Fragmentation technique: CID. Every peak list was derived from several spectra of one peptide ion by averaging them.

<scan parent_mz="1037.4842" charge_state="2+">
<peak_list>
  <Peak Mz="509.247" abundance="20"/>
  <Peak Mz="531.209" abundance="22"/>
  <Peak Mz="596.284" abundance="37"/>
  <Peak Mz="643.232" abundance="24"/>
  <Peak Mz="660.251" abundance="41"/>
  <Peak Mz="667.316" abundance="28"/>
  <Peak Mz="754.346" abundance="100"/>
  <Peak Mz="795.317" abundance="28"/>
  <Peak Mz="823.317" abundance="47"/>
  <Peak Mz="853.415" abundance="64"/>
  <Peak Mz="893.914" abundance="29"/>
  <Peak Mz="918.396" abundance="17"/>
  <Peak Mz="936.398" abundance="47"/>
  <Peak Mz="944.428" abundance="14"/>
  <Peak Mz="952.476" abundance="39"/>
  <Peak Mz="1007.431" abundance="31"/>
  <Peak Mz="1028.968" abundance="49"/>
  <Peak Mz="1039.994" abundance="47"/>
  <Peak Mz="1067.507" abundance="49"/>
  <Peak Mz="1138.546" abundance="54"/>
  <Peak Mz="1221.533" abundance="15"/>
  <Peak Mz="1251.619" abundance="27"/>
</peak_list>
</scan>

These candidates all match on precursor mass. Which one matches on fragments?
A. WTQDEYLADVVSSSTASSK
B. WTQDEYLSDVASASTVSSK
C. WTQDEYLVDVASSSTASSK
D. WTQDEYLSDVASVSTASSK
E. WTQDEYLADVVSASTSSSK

WTQDEYLADVVSASTSSSK, option E. Matched b and y ions: 15 for A, 8 for B, 10 for C, 8 for D and 17 for E.

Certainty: confident, 99%
What each peak is:
509.247	y5
596.284	y6
667.316	y7
754.346	y8
853.415	y9
952.476	y10
1067.507	y11
1138.546	y12
1251.619	y13
893.914	y17++
944.428	y18++
531.209	b4
660.251	b5
823.317	b6
936.398	b7
1007.431	b8
1221.533	b10
643.232	b5-NH3
918.396	b7-H2O
795.317	a6
1028.968	p-NH3++